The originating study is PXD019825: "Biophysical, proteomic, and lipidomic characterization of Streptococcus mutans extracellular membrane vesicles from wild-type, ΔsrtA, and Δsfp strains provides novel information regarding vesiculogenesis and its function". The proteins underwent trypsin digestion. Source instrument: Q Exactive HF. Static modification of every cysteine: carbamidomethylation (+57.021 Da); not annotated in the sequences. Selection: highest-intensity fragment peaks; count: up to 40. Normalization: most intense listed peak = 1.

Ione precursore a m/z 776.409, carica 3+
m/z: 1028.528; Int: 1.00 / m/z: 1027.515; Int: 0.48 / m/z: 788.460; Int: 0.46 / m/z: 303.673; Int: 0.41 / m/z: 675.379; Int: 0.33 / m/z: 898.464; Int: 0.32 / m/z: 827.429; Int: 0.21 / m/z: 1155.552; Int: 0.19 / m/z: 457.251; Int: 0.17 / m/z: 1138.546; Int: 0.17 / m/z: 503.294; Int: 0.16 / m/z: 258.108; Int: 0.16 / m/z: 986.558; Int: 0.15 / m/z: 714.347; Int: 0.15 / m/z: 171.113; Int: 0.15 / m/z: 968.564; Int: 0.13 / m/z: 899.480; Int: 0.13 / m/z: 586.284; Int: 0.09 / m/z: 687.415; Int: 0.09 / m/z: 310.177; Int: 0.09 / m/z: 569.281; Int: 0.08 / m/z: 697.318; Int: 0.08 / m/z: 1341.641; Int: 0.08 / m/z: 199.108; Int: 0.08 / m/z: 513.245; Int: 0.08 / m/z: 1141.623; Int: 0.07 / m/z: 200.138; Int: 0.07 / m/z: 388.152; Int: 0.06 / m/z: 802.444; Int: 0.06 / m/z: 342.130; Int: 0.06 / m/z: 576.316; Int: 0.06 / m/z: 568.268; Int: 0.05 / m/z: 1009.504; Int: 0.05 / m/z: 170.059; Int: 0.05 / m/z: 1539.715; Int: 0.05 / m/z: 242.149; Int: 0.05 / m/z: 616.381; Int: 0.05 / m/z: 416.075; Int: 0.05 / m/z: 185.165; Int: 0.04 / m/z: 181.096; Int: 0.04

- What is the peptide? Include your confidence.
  {"AKATGFVIPTWQEALQEFYK": "very high, 99%"}

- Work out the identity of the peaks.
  [(171.11, "internal PT-28"), (181.10, "internal PT-18"), (199.11, "internal PT"), (200.14, "b2"), (242.15, "internal LQ"), (258.11, "internal QE"), (310.18, "y2"), (457.25, "y3"), (513.25, "internal PTWQ"), (568.27, "y4-18"), (569.28, "y9-18^2+"), (576.32, "b6"), (586.28, "y4"), (675.38, "b7"), (697.32, "y5-17"), (714.35, "y5"), (788.46, "b8"), (827.43, "y6"), (898.46, "y7"), (968.56, "b10-18"), (986.56, "b10"), (1009.50, "b18^2+"), (1027.52, "y8"), (1138.55, "y9-17"), (1155.55, "y9"), (1341.64, "y10")]

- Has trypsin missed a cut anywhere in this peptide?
  Uncut after K2; total 1.

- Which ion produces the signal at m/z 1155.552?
  The peak at m/z 1155.552 is y9: the last 9 residues (QEALQEFYK), charge 1+.

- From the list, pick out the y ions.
  y2, y3, y4, y5, y6, y7, y8, y9 and y10.